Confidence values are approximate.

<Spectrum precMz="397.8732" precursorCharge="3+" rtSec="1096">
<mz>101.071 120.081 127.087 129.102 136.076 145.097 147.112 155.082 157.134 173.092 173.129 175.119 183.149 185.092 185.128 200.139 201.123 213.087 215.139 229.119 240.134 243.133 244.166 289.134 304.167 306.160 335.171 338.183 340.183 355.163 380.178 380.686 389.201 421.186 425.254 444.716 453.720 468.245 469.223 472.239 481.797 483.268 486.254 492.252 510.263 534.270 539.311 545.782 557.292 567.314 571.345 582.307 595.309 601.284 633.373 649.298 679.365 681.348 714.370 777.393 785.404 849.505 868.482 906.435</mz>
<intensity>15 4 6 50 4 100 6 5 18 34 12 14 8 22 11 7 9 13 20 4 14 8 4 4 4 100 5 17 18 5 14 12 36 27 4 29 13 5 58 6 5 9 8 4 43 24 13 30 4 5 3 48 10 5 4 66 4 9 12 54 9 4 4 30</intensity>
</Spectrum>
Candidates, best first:
* TALEKDIDMR (99%)
Modifications: none; Share of listed intensity explained: 61%; From protein: Glutamate dehydrogenase (Celly_1161, F0RFP1); Location: 396-405; Organism: Cellulophaga lytica; Neutral mass: 1190.598 Da
Ions assigned: 175.119 (y1), 306.160 (y2), 421.186 (y3), 534.270 (y4), 649.298 (y5), 777.393 (y6), 389.201 (y6 2+), 906.435 (y7), 453.720 (y7 2+), 510.263 (y8 2+), 545.782 (y9 2+), 173.092 (b2), 289.134 (y2-NH3), 380.686 (y6-NH3 2+), 444.716 (y7-H2O 2+), 155.082 (b2-H2O), 145.097 (a2), 157.134 (int(AL-CO)), 185.128 (int(AL)), 201.123 (int(DI-CO)), 215.139 (int(LE-CO)), 229.119 (int(DI)), 243.133 (int(LE)), 472.239 (int(KDID)), 486.254 (int(LEKD))

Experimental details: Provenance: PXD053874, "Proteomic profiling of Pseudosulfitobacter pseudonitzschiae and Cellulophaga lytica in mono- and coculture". Species in the dataset: Cellulophaga lytica and Pseudosulfitobacter pseudonitzschiae. Sample details: material: cells from agar colonies; medium: RMAR agar (1.2% agar). Proteins were digested with trypsin. Mass spectrometer: Orbitrap Exploris 480. Fragmentation method: HCD.